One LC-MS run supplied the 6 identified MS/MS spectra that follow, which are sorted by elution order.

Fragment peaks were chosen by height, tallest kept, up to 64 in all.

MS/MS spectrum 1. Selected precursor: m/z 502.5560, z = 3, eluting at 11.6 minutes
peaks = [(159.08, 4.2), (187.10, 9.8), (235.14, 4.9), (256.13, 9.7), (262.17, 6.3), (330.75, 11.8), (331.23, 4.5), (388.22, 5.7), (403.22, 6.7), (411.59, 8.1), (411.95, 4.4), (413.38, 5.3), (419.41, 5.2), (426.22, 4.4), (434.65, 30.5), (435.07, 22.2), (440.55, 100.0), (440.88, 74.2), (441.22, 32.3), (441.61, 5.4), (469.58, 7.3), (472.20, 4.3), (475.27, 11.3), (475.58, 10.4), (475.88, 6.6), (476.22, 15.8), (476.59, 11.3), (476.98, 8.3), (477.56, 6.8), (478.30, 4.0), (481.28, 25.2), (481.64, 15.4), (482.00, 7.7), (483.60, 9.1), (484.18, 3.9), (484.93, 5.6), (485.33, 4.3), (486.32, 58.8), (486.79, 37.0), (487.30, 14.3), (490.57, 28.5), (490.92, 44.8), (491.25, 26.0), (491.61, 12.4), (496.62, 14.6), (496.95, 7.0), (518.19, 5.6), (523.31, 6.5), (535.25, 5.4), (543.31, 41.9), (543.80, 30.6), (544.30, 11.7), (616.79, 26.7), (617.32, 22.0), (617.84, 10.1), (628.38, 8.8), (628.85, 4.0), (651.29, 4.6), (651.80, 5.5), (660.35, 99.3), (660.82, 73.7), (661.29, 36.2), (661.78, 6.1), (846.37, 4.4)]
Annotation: {"440.55": "y12(3+)", "660.35": "y6", "486.32": "y9(2+)", "543.31": "y10(2+)", "616.79": "y11(2+)", "496.62": "parent-18(3+)", "330.75": "y6(2+)", "187.10": "b2", "256.13": "b3-18", "411.59": "y11(3+)", "403.22": "b4-18", "523.31": "y5", "262.17": "y5(2+)", "388.22": "y7(2+)", "518.19": "b5-17", "535.25": "b5", "426.22": "y4", "846.37": "b8", "159.08": "a2"}
Candidate sequences: {"GESM(+15.99)NPVDHPHGGR": 0.99}
Chemical formula: C60H92N22O22S; Intensity explained: 37%; Protein: Large ribosomal subunit protein uL2 (rplB, B7GND7); Position in protein: 223-236

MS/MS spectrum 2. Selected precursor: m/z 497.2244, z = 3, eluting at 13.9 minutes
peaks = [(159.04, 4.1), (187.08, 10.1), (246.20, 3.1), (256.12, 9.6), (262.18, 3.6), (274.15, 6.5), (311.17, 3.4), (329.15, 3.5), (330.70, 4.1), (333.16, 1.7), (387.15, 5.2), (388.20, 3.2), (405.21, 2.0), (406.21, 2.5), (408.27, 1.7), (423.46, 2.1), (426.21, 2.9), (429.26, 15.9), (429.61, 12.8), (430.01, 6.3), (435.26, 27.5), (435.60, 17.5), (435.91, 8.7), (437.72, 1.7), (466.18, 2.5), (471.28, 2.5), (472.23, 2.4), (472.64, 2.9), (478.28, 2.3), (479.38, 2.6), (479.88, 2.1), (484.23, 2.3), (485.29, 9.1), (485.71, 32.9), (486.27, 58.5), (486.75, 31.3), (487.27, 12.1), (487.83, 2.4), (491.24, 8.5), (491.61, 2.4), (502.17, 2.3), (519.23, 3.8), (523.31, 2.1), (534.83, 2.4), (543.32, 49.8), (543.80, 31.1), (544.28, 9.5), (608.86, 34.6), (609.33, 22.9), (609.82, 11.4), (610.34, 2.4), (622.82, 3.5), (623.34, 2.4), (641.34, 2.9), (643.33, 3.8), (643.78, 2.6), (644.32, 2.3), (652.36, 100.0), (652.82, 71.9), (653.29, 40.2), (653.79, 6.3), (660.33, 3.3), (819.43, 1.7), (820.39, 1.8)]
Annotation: {"652.36": "y12(2+)", "486.27": "y9(2+)", "543.32": "y10(2+)", "608.86": "y11(2+)", "435.26": "y12(3+)", "187.08": "b2", "256.12": "b3-18", "274.15": "b3", "387.15": "b4-18", "159.04": "a2", "519.23": "b5", "660.33": "y6", "246.20": "a3", "426.21": "y4", "502.17": "b5-17", "484.23": "b9(2+)", "523.31": "y5", "405.21": "b4"}
Candidate sequences: {"GESMNPVDHPHGGR": 0.99}
Chemical formula: C60H92N22O21S; Intensity explained: 44%; Protein: Large ribosomal subunit protein uL2 (rplB, B7GND7); Position in protein: 223-236

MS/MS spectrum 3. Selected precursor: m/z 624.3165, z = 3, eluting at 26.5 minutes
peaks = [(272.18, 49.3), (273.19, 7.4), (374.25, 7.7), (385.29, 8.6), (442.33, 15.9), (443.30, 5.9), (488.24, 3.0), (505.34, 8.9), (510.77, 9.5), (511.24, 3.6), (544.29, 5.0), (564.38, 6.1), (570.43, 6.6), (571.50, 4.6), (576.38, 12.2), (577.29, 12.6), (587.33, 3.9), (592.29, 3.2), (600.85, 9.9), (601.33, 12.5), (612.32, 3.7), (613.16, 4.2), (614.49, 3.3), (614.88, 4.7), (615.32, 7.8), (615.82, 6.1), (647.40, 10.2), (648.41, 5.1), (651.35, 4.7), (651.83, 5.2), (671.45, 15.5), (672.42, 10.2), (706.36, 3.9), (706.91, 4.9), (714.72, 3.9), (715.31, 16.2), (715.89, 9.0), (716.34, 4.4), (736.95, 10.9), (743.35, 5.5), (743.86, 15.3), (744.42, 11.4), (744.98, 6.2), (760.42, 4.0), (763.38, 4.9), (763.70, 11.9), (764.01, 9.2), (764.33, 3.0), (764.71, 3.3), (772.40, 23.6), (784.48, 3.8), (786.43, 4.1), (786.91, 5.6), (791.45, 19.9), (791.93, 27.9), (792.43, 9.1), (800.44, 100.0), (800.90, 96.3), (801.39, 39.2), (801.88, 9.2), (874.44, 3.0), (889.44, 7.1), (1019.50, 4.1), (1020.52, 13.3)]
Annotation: {"800.44": "b17(2+)", "272.18": "y2", "791.45": "b17-18(2+)", "715.31": "b15(2+) or a8", "442.33": "y4", "671.45": "y6", "743.86": "b16(2+)", "385.29": "y3", "570.43": "y5", "743.35": "b8", "544.29": "b12(2+)", "651.35": "b14(2+)", "784.48": "y7"}
Candidate sequences: {"SFHSGGVAAASDITQGLPR": 0.99}
Chemical formula: C80H127N25O27; Intensity explained: 35%; Protein: DNA-directed RNA polymerase subunit beta' (rpoC, Q8G515); Position in protein: 1020-1038

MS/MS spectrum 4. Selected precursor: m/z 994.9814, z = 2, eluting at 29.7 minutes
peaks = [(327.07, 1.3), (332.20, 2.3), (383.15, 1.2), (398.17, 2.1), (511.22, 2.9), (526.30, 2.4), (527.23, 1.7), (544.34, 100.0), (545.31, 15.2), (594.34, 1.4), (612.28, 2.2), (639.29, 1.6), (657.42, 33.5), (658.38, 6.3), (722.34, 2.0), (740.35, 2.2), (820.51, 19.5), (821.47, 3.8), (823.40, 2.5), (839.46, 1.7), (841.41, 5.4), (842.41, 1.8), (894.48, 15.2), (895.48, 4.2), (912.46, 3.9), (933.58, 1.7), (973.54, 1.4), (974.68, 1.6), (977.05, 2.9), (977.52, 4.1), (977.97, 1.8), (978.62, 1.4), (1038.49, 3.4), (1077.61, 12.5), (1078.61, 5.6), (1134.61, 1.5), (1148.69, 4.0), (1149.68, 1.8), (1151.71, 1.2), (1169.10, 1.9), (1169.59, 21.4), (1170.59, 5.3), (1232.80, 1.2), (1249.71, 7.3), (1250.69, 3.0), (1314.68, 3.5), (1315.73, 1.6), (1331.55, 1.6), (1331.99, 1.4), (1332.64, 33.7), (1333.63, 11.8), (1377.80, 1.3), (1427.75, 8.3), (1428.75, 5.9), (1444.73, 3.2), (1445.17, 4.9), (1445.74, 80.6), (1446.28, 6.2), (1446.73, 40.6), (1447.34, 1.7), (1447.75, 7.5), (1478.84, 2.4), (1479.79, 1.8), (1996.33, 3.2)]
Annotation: {"544.34": "y5", "1445.74": "b14", "1332.64": "b13", "657.42": "y6", "1169.59": "b12", "820.51": "y7", "545.31": "y5 isotope", "894.48": "b9-18", "1077.61": "y10", "1333.63": "b13 isotope", "1427.75": "b14-18", "1249.71": "y12", "658.38": "y6 isotope", "1078.61": "y10 isotope", "841.41": "b8", "1170.59": "b12 isotope", "1148.69": "y11", "912.46": "b9", "821.47": "y7 isotope", "1314.68": "b13-18", "1038.49": "b11-18", "1250.69": "y12 isotope", "511.22": "b5", "823.40": "b8-18", "526.30": "y5-18", "1478.84": "y14", "332.20": "y3", "612.28": "b6", "740.35": "b7", "722.34": "b7-18", "1479.79": "y14 isotope", "842.41": "b8 isotope", "1149.68": "y11 isotope", "933.58": "y8", "594.34": "b6-18"}
Candidate sequences: {"(-17.03)-QAEAQTQTASGLYIPDNAK": 0.99}
Chemical formula: C85H133N23O32; Intensity explained: 79%; Protein: Co-chaperonin GroES (groES, B7GNF9); Position in protein: 16-34

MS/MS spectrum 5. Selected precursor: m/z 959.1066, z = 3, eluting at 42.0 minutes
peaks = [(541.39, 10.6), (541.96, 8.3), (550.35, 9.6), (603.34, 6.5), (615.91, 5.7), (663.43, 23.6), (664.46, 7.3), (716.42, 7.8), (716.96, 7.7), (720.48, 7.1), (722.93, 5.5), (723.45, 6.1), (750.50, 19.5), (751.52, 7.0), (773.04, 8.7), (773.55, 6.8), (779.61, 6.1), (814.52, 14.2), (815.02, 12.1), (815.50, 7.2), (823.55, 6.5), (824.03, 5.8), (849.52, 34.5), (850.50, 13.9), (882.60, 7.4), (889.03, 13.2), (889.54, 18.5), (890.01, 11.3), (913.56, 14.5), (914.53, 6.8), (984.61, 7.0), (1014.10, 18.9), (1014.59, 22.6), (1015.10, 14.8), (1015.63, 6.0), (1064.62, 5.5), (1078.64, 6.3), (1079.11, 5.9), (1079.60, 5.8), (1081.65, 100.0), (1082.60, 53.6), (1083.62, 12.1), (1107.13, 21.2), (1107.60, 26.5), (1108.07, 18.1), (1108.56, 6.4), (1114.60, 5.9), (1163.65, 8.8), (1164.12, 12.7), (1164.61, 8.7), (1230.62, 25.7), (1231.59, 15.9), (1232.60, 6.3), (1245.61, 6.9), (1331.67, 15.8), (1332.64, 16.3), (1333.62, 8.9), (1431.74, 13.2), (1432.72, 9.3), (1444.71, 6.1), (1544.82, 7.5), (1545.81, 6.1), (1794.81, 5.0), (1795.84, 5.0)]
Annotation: {"1081.65": "y9", "1082.60": "y9 isotope", "849.52": "b8", "1230.62": "y10", "663.43": "b6", "1107.13": "y20(2+)", "750.50": "y6", "1014.10": "y18(2+)", "1332.64": "b13", "1231.59": "y10 isotope", "1331.67": "y11", "913.56": "y7", "814.52": "b16-18(2+)", "850.50": "b8 isotope", "1431.74": "b14", "889.03": "b17-18(2+)", "541.39": "y9(2+)", "550.35": "b5", "1432.72": "b14 isotope", "1333.62": "b13 isotope", "1163.65": "y21(2+)", "716.42": "b14(2+)", "1544.82": "b15", "664.46": "b6 isotope", "720.48": "b7", "751.52": "y6 isotope", "984.61": "y8", "914.53": "y7 isotope", "603.34": "y5", "823.55": "b16(2+)", "1078.64": "y19(2+)", "1545.81": "b15 isotope", "1444.71": "y12", "615.91": "y10(2+)", "722.93": "y12(2+)", "1064.62": "y9-17", "1794.81": "b17", "1795.84": "b17 isotope"}
Candidate sequences: {"DAEAYLGEPVTDAVITC[+45.9877]PAYFNDAQR": 0.90}
Protein: Chaperone protein DnaK (dnaK, B7GT47); Position in protein: 102-127

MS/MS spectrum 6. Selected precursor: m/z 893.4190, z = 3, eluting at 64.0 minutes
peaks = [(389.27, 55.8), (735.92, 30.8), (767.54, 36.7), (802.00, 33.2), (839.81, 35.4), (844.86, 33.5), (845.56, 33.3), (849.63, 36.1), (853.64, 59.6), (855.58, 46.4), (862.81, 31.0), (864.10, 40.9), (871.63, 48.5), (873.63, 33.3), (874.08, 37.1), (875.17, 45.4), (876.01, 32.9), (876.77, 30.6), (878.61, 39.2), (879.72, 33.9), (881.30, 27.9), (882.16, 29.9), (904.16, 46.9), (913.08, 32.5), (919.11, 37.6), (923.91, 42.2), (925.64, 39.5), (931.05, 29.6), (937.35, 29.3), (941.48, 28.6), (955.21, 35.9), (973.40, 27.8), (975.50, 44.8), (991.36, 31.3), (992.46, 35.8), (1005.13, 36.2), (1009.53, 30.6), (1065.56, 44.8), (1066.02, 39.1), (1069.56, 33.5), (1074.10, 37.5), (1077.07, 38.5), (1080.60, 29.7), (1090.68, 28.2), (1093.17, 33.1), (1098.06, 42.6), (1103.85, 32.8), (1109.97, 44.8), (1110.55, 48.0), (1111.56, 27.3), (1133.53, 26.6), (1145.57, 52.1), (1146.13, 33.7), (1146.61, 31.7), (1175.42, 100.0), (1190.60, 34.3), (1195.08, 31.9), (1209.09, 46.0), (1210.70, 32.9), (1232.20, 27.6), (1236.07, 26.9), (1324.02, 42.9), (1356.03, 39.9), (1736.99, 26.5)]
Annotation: {"389.27": "y3", "1145.57": "b23(2+)", "1109.97": "b22(2+)", "1098.06": "y22(2+)", "844.86": "y17(2+)", "873.63": "y9", "991.36": "b9", "973.40": "b9-18"}
Candidate sequences: {"IWAIC[+45.9877]GEGDIEEGISGEAASLAANQK": 0.90}
Protein: Transketolase (Blon_1096, B7GQV6); Position in protein: 159-184

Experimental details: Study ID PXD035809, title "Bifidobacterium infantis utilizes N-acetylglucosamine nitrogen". Species listed for the study: Bifidobacterium longum subsp. infantis and Bifidobacterium longum subsp. infantis ATCC 15697 = JCM 1222 = DSM 20088. The study tests whether Bifidobacterium longum subsp. infantis can use the nitrogen in N-acetylglucosamine (NAG), an amino sugar residue of human milk oligosaccharides, as a nitrogen source. The type strain was grown in modified MRS with complex nitrogen, L-cysteine only, or L-cysteine plus NAG, in triplicate. Some cultures carried 15N-labeled NAG or 15N-labeled L-cysteine so that incorporation into the proteome could be tracked and compared. Mid-exponential cell pellets, PBS-washed, lysed in SDS and sonicated; S-Trap reduction, alkylation and trypsin digestion; ZipTip C18 cleanup; Easy-nLC 1000 nanoLC on Orbitrap Fusion, label-free, PEAKS search with 15N as a variable modification. The peptides result from digestion with trypsin. Which instrument? Orbitrap Fusion. Low-resolution MS/MS; allow 0.5 m/z on fragment masses.